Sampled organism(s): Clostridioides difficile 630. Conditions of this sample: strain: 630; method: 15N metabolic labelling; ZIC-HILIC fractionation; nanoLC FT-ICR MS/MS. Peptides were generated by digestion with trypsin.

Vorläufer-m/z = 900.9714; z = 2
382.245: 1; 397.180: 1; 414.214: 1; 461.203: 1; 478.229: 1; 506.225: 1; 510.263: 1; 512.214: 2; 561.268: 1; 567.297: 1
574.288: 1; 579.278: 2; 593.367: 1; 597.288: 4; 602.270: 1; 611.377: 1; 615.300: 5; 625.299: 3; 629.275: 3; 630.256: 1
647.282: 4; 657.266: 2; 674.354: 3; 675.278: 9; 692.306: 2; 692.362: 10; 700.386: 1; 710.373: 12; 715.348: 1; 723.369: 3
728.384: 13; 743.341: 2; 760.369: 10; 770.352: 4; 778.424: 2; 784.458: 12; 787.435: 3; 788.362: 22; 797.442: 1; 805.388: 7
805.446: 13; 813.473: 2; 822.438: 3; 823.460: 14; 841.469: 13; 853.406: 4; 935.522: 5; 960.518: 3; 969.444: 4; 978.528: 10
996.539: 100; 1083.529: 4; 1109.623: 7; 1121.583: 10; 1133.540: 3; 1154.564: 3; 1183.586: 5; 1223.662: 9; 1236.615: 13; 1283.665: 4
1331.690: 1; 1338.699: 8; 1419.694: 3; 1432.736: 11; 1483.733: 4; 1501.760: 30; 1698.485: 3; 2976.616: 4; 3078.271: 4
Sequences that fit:
  WIYDNIPDTTTVIIH (prob. 99%)
PTMs: none; Elemental formula: C84H125N19O25; Calculated monoisotopic mass: 1799.9094 Da; Intensity explained: 51%; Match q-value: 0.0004; Source protein: SH3 type 3 domain-containing protein (CD630_30070, Q184J8); Location: 269-283; Organism: Clostridioides difficile; Order not shown by the fragments: W1-I2, P7-D8, T9-V12, I13-H15
Annotated peaks:
* 382.245 = y3
* 506.225 = internal-IYDN
* 615.300 = internal-PDTTTV
* 675.278 = b5-NH3
* 692.306 = b5
* 784.458 = y7
* 788.362 = b6-NH3
* 805.388 = b6
* 978.528 = y9-H2O
* 996.539 = y9
* 1109.623 = y10
* 1223.662 = y11
* 1338.699 = y12
* 1419.694 = b12
* 1483.733 = y13-H2O
* 1501.760 = y13